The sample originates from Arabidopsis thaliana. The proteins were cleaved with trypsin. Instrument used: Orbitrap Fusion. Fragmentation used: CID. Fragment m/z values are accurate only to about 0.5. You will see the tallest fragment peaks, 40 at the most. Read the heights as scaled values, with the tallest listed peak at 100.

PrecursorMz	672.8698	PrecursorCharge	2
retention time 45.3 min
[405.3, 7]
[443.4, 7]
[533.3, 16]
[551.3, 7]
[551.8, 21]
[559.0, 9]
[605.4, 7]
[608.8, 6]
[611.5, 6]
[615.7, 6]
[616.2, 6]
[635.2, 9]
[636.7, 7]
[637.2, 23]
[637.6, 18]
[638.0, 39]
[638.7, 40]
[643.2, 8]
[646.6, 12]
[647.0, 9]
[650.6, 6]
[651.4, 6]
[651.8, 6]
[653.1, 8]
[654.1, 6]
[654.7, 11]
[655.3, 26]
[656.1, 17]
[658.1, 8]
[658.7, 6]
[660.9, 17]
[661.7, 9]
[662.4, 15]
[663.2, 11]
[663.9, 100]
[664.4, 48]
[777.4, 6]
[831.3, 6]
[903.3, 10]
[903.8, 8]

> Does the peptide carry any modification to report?
No reportable modification.

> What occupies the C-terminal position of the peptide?
The residue is arginine (R).

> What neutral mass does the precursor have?
1343.725 Da, where the mass equals 2 times (m/z − 1.00728).

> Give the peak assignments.
  405.3 y3
  533.3 y4
  662.4 y5
  903.3 y7
  551.8 y9(2+)
  663.9 precursor-H2O(2+)

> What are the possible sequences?
ELAQQIEKVMR (almost certain, 99%)

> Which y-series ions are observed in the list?
y3, y4, y5, y7 and y9.

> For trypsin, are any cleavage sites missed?
1, on the C-terminal side of K8.

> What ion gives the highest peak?
m/z: 663.9 | Ion: precursor-H2O(2+) | Description: the whole peptide after loss of water

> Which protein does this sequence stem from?
Eukaryotic initiation factor 4A-1 (EIF4A1, P41376), residues 118 to 128 (not unique: other genes encoding it, 7).